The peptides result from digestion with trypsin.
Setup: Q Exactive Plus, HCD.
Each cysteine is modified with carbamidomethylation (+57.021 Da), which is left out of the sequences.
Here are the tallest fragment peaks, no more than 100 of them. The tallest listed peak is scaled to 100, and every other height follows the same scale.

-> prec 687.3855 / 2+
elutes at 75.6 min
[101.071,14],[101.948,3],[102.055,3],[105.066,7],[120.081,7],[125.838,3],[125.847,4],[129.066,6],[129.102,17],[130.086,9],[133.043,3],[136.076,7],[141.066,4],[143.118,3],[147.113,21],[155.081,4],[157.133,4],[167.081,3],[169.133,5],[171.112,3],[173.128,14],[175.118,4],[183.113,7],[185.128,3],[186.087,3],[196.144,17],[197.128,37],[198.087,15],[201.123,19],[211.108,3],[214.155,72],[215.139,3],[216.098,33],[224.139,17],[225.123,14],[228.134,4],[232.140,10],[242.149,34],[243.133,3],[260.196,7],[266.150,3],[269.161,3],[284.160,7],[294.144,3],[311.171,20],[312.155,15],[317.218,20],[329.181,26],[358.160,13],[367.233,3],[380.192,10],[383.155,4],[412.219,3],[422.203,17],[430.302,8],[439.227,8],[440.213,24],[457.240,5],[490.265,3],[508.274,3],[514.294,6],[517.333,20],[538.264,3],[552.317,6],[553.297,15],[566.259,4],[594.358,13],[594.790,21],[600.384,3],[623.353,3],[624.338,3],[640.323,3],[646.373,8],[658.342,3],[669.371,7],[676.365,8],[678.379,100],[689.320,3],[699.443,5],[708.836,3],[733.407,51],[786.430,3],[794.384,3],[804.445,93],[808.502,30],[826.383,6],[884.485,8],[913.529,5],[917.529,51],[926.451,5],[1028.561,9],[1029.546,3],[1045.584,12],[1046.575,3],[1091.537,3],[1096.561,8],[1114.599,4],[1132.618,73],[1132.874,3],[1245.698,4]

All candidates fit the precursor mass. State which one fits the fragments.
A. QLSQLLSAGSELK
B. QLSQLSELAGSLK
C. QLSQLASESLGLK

Best fit: C
Counting the matched b and y ions gives 11 for A, 11 for B and 16 for C.

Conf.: confident, 99%
Assigned peaks:
147.113 y_1+
260.196 y_2+
317.218 y_3+
430.302 y_4+
517.333 y_5+
646.373 y_6+
733.407 y_7+
804.445 y_8+
917.529 y_9+
1045.584 y_10+
1132.618 y_11+
1245.698 y_12+
623.353 y_12++
242.149 b_2+
329.181 b_3+
457.240 b_4+
129.102 y_1-H2O+
130.086 y_1-NH3+
786.430 y_8-H2O+
1028.561 y_10-NH3+
514.294 y_10-H2O++
1114.599 y_11-H2O+
224.139 b_2-H2O+
225.123 b_2-NH3+
311.171 b_3-H2O+
312.155 b_3-NH3+
439.227 b_4-H2O+
440.213 b_4-NH3+
552.317 b_5-H2O+
553.297 b_5-NH3+
624.338 b_6-NH3+
926.451 b_9-H2O+
1096.561 b_11-H2O+
101.071 a_1+
214.155 a_2+
678.379 parent-H2O++
143.118 internal LG-CO
157.133 internal LA-CO
171.112 internal LG
173.128 internal LS-CO
183.113 internal LS-H2O
185.128 internal LA
198.087 internal SQ-H2O
201.123 internal LS
216.098 internal SQ
102.055 imm(E)